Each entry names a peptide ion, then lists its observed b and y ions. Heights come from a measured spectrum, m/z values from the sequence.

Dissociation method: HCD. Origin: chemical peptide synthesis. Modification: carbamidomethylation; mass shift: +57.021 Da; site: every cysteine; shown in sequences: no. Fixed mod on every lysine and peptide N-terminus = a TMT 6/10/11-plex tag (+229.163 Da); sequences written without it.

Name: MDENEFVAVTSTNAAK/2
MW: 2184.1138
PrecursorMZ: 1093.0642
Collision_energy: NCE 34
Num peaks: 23
361.211 34 b1
376.276 87 y1
447.313 51 y2
476.238 83 b2
518.350 25 y3
605.280 36 b3
632.393 29 y4
719.323 31 b4
733.441 25 y5
820.473 36 y6
848.366 88 b5
921.520 100 y7
995.434 85 b6
1020.589 35 y8
1091.626 83 y9
1094.503 73 b7
1165.540 75 b8
1190.694 29 y10
1264.608 51 b9
1337.763 26 y11
1365.656 17 b10
1466.805 7 y12
1709.891 12 y14

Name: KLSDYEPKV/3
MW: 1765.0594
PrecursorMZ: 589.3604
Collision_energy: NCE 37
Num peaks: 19
286.702 6 y3(2+)
294.218 10 b1(2+)
350.760 8 b2(2+)
394.276 8 b3(2+)
451.789 100 b4(2+)
475.344 6 y2
533.321 12 b5(2+)
572.397 56 y3
587.428 4 b1
597.842 41 b6(2+)
646.369 3 b7(2+)
701.440 4 y4
864.503 11 y5
902.571 6 b4
979.530 2 y6
1065.635 2 b5
1066.562 3 y7
1179.646 2 y8
1194.677 8 b6

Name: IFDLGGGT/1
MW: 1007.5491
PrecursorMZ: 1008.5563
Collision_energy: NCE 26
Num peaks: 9
343.254 20 b1
404.214 1 y5
490.323 20 b2
605.350 100 b3
666.309 4 y7
718.434 50 b4
775.455 29 b5
832.477 24 b6
889.498 28 b7

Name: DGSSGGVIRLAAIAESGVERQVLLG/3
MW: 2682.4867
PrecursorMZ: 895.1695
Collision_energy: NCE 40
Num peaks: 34
189.123 19 y2
302.207 3 y3
345.197 55 b1
402.219 6 b2
489.251 13 b3
529.793 35 b9(2+)
576.283 6 b4
586.335 6 b10(2+)
621.854 16 b11(2+)
633.304 6 b5
657.372 45 b12(2+)
685.436 29 y6
690.326 52 b6
713.914 42 b13(2+)
749.433 35 b14(2+)
789.394 100 b7
813.954 48 b15(2+)
857.470 19 b16(2+)
885.981 71 b17(2+)
902.478 23 b8
935.515 26 b18(2+)
970.568 19 y9
1000.036 26 b19(2+)
1054.613 6 y21(2+)
1057.600 39 y10
1142.116 6 b21(2+)
1170.156 55 y24(2+)
1186.643 13 y11
1257.680 32 y12
1370.764 13 y13
1441.801 16 y14
1512.838 16 y15
1625.922 16 y16
1626.901 10 b15

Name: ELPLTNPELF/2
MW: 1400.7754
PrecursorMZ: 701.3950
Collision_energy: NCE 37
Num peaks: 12
166.086 6 y1
279.170 9 y2
359.213 19 b1
408.213 1 y3
472.297 69 b2
505.266 6 y4
569.350 8 b3
682.434 46 b4
783.481 39 b5
897.524 100 b6
994.577 1 b7
1123.620 10 b8

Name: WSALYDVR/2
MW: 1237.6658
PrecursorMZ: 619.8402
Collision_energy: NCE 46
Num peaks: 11
175.119 58 y1
274.187 100 y2
389.214 1 y3
416.250 13 b1
503.282 21 b2
552.278 1 y4
574.319 23 b3
687.403 11 b4
823.431 2 y7
850.466 2 b5
965.493 4 b6